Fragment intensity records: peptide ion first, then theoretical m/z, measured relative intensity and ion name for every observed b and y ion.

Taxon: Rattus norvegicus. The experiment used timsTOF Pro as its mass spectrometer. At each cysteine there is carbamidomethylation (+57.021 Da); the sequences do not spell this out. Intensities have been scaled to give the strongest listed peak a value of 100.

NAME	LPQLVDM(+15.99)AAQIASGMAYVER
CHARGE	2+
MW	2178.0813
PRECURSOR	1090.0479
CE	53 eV
idx,m/z (Th),Height (%),Ion
1,211.144,27,b2+
2,304.162,27,y2+
3,339.203,85,b3+
4,403.230,46,y3+
5,452.287,100,b4+
6,551.355,56,b5+
7,566.293,42,y4+
8,637.330,44,y5+
9,666.382,45,b6+
10,768.371,6,y6+
11,825.392,26,y7+
12,884.455,46,b8+
13,912.424,68,y8+
14,955.492,48,b9+
15,983.461,52,y9+
16,1083.550,17,b10+
17,1096.546,24,y10+
18,1196.634,21,b11+
19,1224.604,13,y11+
20,1267.672,21,b12+
21,1295.641,26,y12+
22,1513.714,28,y14+
23,1542.766,20,b15+
24,1628.741,40,y15+

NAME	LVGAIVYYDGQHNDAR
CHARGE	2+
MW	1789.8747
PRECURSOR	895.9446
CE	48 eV
idx,m/z (Th),Height (%),Ion
1,246.156,51,y2+
2,341.218,100,b4+
3,454.302,55,b5+
4,475.226,35,y4+
5,553.371,30,b6+
6,612.285,23,y5+
7,716.434,60,b7+
8,797.365,33,y7+
9,879.497,48,b8+
10,912.392,68,y8+
11,994.524,48,b9+
12,1075.455,39,y9+
13,1238.518,71,y10+
14,1337.587,49,y11+
15,1578.729,10,y14+

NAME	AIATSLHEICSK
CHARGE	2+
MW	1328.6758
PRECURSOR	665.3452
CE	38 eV
idx,m/z (Th),Height (%),Ion
1,507.260,45,y4+
2,636.302,66,y5+
3,773.361,100,y6+
4,823.431,33,b8+
5,886.445,36,y7+
6,973.477,26,y8+
7,1145.562,27,y10+

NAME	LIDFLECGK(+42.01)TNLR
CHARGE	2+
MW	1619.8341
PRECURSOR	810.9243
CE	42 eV
idx,m/z (Th),Height (%),Ion
1,227.175,24,b2+
2,288.203,27,y2+
3,342.202,100,b3+
4,402.246,22,y3+
5,489.271,59,b4+
6,503.294,52,y4+
7,602.355,57,b5+
8,673.399,68,y5+
9,730.421,61,y6+
10,731.397,28,b6+
11,890.451,71,y7+
12,891.428,24,b7+
13,1019.494,98,y8+
14,1118.555,20,b9+
15,1132.578,45,y9+
16,1279.646,24,y10+
17,1394.673,18,y11+
18,1507.757,24,y12+

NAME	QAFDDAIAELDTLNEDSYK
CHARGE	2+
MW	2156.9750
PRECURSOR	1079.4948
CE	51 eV
idx,m/z (Th),Height (%),Ion
1,310.176,33,y2+
2,347.171,29,b3+
3,397.208,53,y3+
4,462.198,52,b4+
5,512.235,28,y4+
6,577.225,39,b5+
7,641.278,35,y5+
8,648.262,50,b6+
9,755.321,19,y6+
10,761.346,100,b7+
11,832.384,47,b8+
12,868.405,42,y7+
13,961.426,43,b9+
14,969.452,48,y8+
15,1074.510,46,b10+
16,1084.479,53,y9+
17,1189.537,18,b11+
18,1197.563,24,y10+
19,1290.585,12,b12+
20,1326.606,61,y11+
21,1397.643,34,y12+
22,1510.727,29,y13+
23,1581.764,6,y14+

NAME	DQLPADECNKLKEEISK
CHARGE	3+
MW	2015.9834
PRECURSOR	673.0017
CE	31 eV
idx,m/z (Th),Height (%),Ion
1,244.093,100,b2+
2,347.229,35,y3+
3,357.177,51,b3+
4,605.314,62,y5+
5,689.356,91,y11++
6,733.409,60,y6+
7,746.869,30,y12++
8,782.388,70,y13++
9,830.914,97,y14++
10,887.456,65,y15++
11,1377.704,22,y11+

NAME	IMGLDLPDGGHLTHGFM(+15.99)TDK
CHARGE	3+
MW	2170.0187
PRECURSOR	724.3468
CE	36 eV
idx,m/z (Th),Height (%),Ion
1,245.132,50,b2+
2,302.153,54,b3+
3,363.187,30,y3+
4,415.237,53,b4+
5,530.264,58,b5+
6,553.769,29,b11++
7,643.348,60,b6+
8,657.291,21,y5+
9,658.806,56,y12++
10,714.313,50,y6+
11,764.846,71,y14++
12,821.388,100,y15++
13,851.372,16,y7+
14,878.902,75,y16++
15,955.450,8,b18++
16,963.954,66,y18++
17,1029.475,85,y19++
18,1065.503,50,y9+